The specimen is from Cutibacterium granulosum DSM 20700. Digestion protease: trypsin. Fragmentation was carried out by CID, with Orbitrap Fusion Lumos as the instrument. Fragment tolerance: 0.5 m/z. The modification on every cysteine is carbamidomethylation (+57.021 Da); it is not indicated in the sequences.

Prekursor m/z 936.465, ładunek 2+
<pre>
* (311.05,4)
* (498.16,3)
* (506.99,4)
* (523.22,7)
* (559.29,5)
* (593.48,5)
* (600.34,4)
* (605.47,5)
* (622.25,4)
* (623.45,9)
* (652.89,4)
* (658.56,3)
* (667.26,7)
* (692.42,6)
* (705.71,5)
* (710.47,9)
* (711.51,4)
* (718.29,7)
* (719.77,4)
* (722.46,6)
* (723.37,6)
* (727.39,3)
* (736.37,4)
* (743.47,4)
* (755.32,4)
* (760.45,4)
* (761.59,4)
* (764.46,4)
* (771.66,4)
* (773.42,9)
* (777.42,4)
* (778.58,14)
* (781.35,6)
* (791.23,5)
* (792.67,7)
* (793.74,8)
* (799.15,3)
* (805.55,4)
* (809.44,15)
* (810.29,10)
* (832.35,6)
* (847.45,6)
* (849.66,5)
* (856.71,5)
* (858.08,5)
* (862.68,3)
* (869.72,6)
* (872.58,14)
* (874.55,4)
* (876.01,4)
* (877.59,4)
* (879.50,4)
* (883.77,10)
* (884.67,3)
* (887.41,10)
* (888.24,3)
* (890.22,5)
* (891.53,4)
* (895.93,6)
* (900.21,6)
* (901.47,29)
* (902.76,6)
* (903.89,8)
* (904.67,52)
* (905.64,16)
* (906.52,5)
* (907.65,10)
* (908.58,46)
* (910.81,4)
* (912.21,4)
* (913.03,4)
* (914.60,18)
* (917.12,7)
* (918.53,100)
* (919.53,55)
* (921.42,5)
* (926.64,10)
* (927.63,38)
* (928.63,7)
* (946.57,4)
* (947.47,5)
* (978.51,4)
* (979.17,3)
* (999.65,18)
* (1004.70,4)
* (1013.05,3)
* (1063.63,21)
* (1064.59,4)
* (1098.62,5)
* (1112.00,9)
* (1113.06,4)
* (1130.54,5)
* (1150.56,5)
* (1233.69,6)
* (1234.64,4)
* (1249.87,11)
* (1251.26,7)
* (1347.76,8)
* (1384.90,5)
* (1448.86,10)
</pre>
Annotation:
y5 623.45
y6 722.46
y7 869.72
y8 926.64
y9 1063.63
y11 1233.69
y12 1347.76
y13 1448.86
b7 710.47
b8 809.44
b9 946.57
b11 1150.56
b12 1249.87
y5-H2O 605.47
y8-H2O 908.58
b7-H2O 692.42
a9 918.53
p-H2O++ 927.63
b7 isotope 711.51
y9 isotope 1064.59
y11 isotope 1234.64
Proposed sequence: TGQHTNAVHGFVSM[+15.9949]LTR (confidence 0.99)
Modifications: oxidation on M14; Matched intensity: 36%; Observed mass: 1870.915 Da; Order not fixed by the main ion series: T1-H4, S13-R17